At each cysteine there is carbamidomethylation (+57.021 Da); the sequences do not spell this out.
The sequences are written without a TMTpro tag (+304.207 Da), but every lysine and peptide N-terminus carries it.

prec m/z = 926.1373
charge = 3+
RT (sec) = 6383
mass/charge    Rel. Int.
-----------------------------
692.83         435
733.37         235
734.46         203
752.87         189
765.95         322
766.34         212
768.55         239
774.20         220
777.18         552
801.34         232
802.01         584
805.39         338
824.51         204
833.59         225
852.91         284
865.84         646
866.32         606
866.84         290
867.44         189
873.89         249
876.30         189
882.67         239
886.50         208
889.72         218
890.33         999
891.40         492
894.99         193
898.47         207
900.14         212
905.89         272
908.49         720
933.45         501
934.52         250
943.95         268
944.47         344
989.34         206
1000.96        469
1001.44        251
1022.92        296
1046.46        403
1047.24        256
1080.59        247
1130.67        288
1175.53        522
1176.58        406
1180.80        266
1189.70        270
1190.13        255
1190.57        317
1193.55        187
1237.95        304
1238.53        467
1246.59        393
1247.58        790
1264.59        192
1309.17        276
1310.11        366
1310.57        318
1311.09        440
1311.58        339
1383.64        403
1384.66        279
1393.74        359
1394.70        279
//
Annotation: 733.37: b4, 765.95: b11++, 777.18: y6, 801.34: b12++, 865.84: b13++, 890.33: y7, 891.40: y7 iso1, 933.45: b6, 934.52: b6 iso1, 944.47: b15++, 989.34: y8, 1000.96: b16++, 1022.92: y18++, 1046.46: y9, 1080.59: b7, 1175.53: y10, 1176.58: y10 iso1, 1193.55: b8, 1237.95: b20++, 1246.59: y11, 1264.59: b9, 1383.64: y12, 1384.66: y12 iso1, 1393.74: b10, 1394.70: b10 iso1
Possible identities:
1) LLSDAEFLAEHAEGVLSEEEQR (confidence 99%)
Molecular formula: C114[13C]7H191N29[15N]2O43; Theoretical neutral mass: 2775.3888 Da; Precursor error: +0.5 ppm; Cleavages seen: 13 of 21; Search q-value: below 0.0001; Source protein: ATP-dependent DNA helicase rep (KY5_3645, A0A291QB10); Neutral mass: 2775.390 Da; Order not fixed by the main ion series: L1-D4, A5-E6, S17-E20, Q21-R22

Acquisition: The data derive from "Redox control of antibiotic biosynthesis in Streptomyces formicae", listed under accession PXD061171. The sample material stems from Streptomyces formicae. Recorded for this sample: material: whole-cell biomass; medium: SFM agar; time: 5 days growth. The proteins were cleaved with trypsin. Spectra were acquired by CID fragmentation; the instrument was Orbitrap Eclipse. Fragment tolerance: 0.5 m/z.